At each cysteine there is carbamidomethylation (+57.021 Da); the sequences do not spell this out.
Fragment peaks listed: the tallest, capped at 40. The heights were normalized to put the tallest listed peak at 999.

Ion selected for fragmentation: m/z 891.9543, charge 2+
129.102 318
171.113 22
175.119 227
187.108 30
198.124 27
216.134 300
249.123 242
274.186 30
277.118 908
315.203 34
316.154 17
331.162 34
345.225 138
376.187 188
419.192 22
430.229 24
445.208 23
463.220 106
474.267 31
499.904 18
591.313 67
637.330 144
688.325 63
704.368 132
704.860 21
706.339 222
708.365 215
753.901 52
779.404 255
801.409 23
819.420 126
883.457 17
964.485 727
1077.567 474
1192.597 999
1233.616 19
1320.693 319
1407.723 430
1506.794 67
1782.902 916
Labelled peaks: {"y1": 175.119, "y2": 274.186, "y3": 345.225, "y4": 474.267, "y5": 637.330, "y6": 708.365, "y7": 779.404, "y9": 964.485, "y10": 1077.567, "y11": 1192.597, "y12": 1320.693, "y13": 1407.723, "y13(2+)": 704.368, "y14": 1506.794, "y14(2+)": 753.901, "b2": 277.118, "b3": 376.187, "b4": 463.220, "b5": 591.313, "b6": 706.339, "b7": 819.420, "b4-18": 445.208, "b6-18": 688.325, "b7-18": 801.409, "a2": 249.123, "p": 1782.902, "int(AV)": 171.113, "int(VS)": 187.108, "int(SK-18)": 198.124, "int(SK)": 216.134, "int(VSK)": 315.203, "int(SKD)": 331.162, "int(VSKD)": 430.229}
Possible peptides:
* FEVSKDLANAAYEAVR [99%]
Modifications: none
Elemental formula: C79H123N21O26
Share of listed intensity explained: 95%
Backbone bonds with an ion: 13 of 15
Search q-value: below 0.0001
From protein: Large ribosomal subunit protein eL8 (rpl7ae, A0A060HL12)
Organism: Nitrososphaera viennensis
Neutral mass: 1781.894 Da

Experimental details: organism=Nitrososphaera viennensis EN76. Experimental condition: strain: EN76; material: cells; treatment: copper limitation (TETA chelator); time: 13 days; extract: TRIzol protein extract. Digested with trypsin. The data come from Q Exactive Plus. Peaks come from MaxQuant's processed lists, in which most multiply charged fragments are given as 1+.